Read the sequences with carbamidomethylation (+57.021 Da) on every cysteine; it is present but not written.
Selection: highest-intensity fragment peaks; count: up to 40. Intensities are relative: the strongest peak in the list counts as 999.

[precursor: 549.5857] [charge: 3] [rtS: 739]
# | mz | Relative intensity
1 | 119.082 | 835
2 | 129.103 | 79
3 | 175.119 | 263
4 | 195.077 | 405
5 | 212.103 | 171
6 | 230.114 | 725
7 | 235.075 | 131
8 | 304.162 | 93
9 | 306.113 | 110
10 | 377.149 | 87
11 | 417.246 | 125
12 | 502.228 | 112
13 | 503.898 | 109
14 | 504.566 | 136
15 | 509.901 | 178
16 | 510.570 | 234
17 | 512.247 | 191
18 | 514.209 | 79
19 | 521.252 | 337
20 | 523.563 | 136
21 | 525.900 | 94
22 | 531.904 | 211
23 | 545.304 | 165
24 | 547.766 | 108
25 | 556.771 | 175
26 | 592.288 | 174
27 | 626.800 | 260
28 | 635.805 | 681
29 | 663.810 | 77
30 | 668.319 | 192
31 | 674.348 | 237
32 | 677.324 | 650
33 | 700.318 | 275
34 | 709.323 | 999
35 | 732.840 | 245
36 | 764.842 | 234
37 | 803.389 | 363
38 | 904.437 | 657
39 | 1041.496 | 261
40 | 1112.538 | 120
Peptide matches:
1) TQM[+15.9949]SAAHTEEQIER (firm, 99%)
Modified residues: oxidation on M3
Calculated mass: 1645.7366 Da
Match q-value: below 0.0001
Protein: 2-amino-3-ketobutyrate coenzyme A ligase (kbl, A0A6L9JRC1)
Order not shown by the fragments: T1-Q2
Ion assignments: 175.12 (y1) | 304.16 (y2) | 417.25 (y3) | 545.30 (y4) | 674.35 (y5) | 803.39 (y6) | 904.44 (y7) | 1041.50 (y8) | 521.25 (y8++) | 1112.54 (y9) | 556.77 (y9++) | 592.29 (y10++) | 635.81 (y11++) | 709.32 (y12++) | 230.11 (b2) | 377.15 (b3) | 512.25 (y8-H2O++) | 547.77 (y9-H2O++) | 626.80 (y11-H2O++) | 677.32 (y12-CH4SO++) | 700.32 (y12-H2O++) | 764.84 (y13-NH3++) | 212.10 (b2-H2O) | 235.08 (int(M[+15.9949]S)) | 306.11 (int(M[+15.9949]SA))

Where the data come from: The sample was prepared from Photorhabdus laumondii. Cleavage enzyme: trypsin. The mass spectrometer was Q Exactive.